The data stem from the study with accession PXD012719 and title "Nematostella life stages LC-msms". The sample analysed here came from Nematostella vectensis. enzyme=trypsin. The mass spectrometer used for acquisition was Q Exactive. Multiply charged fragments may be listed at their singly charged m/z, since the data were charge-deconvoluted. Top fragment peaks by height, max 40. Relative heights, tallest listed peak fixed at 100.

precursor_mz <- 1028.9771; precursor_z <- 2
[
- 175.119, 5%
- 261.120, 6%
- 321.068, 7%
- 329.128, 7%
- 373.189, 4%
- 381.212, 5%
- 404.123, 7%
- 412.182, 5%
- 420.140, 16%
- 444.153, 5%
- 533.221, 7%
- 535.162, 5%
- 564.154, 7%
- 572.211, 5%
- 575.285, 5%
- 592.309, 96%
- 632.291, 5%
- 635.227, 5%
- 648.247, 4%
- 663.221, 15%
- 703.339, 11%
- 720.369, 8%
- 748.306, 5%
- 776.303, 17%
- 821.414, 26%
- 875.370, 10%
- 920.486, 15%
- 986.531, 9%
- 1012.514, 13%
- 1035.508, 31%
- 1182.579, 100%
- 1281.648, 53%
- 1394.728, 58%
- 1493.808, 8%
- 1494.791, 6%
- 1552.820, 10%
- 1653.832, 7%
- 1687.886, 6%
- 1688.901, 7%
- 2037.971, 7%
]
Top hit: GADC[Carbamidomethyl]C[Carbamidomethyl]VLVFDVTQPNSFK
P(correct): 99%
Elemental formula: C89H137N23O29S2
Theoretical neutral mass: 2055.9394 Da
Cleavages seen: 11 of 17
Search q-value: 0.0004
Source protein: Rab7 (NEMVEDRAFT_v1g181611, A7RT62)
Residues: 80-97
Neutral mass: 2055.940 Da
Order not fixed by the main ion series: G1-C4, P14-N15, S16-K18
What each peak is:
| m/z | ion |
|---|---|
| 321.068 | internal C[Carbamidomethyl]C[Carbamidomethyl] |
| 373.189 | internal C[Carbamidomethyl]VL |
| 381.212 | y3 |
| 404.123 | b4 |
| 420.140 | internal C[Carbamidomethyl]C[Carbamidomethyl]V |
| 533.221 | internal C[Carbamidomethyl]C[Carbamidomethyl]VL |
| 535.162 | internal DC[Carbamidomethyl]C[Carbamidomethyl]V |
| 564.154 | b5 |
| 575.285 | y5-NH3 |
| 592.309 | y5 |
| 635.227 | a6 |
| 663.221 | b6 |
| 703.339 | y6-NH3 |
| 720.369 | y6 |
| 776.303 | b7 |
| 821.414 | y7 |
| 875.370 | b8 |
| 920.486 | y8 |
| 1035.508 | y9 |
| 1182.579 | y10 |
| 1281.648 | y11 |
| 1394.728 | y12 |
| 1493.808 | y13 |
| 1653.832 | y14 |